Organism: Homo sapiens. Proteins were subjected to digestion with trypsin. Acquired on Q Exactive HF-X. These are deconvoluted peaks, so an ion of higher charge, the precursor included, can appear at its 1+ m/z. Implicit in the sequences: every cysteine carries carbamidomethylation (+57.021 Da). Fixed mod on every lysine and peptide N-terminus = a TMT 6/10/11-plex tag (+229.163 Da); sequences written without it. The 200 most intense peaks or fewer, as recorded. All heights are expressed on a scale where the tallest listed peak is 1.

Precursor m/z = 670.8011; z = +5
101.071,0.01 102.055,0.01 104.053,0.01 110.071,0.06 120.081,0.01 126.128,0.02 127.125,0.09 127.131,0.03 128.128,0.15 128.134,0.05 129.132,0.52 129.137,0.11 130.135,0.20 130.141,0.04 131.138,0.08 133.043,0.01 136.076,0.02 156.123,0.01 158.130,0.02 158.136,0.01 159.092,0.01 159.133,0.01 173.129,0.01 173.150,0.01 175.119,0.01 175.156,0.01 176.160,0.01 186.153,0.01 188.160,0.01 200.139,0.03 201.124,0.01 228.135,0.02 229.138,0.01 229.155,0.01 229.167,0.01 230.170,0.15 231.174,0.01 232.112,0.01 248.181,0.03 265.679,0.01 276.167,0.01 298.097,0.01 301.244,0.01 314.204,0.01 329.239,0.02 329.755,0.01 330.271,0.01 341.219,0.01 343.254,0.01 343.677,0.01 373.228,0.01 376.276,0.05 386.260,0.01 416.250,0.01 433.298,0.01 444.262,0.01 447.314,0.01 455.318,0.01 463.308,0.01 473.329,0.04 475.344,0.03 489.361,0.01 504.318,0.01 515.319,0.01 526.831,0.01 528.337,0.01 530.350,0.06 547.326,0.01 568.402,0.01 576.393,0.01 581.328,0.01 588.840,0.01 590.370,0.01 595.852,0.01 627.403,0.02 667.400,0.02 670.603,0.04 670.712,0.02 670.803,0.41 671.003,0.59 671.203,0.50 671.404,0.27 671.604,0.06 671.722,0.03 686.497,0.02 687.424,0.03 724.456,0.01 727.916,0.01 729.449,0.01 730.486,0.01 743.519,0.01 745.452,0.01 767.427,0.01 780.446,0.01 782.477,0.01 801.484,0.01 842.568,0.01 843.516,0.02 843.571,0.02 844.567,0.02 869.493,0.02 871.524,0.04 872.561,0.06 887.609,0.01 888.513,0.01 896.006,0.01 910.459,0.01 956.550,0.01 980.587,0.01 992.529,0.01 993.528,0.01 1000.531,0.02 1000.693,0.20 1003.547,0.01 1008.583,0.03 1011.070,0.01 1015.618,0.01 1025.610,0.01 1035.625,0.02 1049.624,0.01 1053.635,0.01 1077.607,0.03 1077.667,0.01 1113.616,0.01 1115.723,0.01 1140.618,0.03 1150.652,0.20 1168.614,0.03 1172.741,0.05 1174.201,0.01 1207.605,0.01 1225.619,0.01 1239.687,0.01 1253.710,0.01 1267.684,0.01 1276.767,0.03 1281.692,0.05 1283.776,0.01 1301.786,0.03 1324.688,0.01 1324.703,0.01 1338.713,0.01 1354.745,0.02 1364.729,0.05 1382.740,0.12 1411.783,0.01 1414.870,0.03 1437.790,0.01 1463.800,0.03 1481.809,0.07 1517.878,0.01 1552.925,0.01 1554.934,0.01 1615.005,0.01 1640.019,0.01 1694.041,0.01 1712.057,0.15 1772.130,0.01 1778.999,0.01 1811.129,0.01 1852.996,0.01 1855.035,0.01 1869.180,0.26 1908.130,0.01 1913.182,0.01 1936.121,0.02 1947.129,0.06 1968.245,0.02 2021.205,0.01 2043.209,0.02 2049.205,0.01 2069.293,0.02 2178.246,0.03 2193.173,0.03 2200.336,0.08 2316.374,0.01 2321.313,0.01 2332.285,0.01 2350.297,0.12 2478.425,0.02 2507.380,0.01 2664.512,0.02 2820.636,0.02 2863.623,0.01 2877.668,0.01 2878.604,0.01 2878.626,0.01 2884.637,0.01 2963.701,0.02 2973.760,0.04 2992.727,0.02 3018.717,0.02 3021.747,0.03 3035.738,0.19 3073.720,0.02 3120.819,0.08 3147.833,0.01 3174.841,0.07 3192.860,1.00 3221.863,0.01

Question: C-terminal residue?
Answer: Lysine, written K.

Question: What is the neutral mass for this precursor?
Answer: 3348.969 Da, where the mass equals 5 times (m/z − 1.00728).

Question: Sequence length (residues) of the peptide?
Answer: Its length is 20 residues.

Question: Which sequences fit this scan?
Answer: VKGEYDMTVPKLEGDLKGPK [99%]

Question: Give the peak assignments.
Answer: 102.055 imm E, 104.053 imm M, 126.128 reporter ion, 127.125 reporter ion, 127.131 reporter ion, 128.128 reporter ion, 128.134 reporter ion, 129.132 reporter ion, 129.137 reporter ion, 130.135 reporter ion, 130.141 reporter ion, 131.138 reporter ion, 136.076 imm Y, 173.129 internal-TV-28, 201.124 internal-TV, 230.170 tag ion, 231.174 tag ion 13C, 265.679 y3^2, 301.244 a1, 329.239 b1, 376.276 y1, 455.318 y2-18, 473.329 y2, 530.350 y3, 568.402 internal-PKL, 667.400 prec-17^5, 670.803 prec^5, 671.003 prec^5 13C, 671.203 prec^5 13C2, 671.404 prec^5 13C3, 686.497 b2, 743.519 b3, 844.567 a4, 869.493 internal-PKLEGD, 872.561 b4, 887.609 y4, 1000.693 y5, 1035.625 b5, 1115.723 y6, 1150.652 b6, 1172.741 y7, 1281.692 b7, 1283.776 y8-18, 1301.786 y8, 1354.745 a8, 1364.729 b8-18, 1382.740 b8, 1414.870 y9, 1463.800 b9-18, 1481.809 b9, 1772.130 y10, 1869.180 y11, 1908.130 a11, 1936.121 b11, 1968.245 y12, 2021.205 a12, 2049.205 b12, 2069.293 y13, 2178.246 b13, 2200.336 y14, 2332.285 b15-18, 2350.297 b15, 2478.425 y16, 2664.512 y18, 2820.636 b17, 2877.668 b18, 3021.747 y19

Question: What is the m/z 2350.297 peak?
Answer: At m/z 2350.297 the ion is b15, which denotes the first 15 residues (VKGEYDMTVPKLEGD), charge 1+.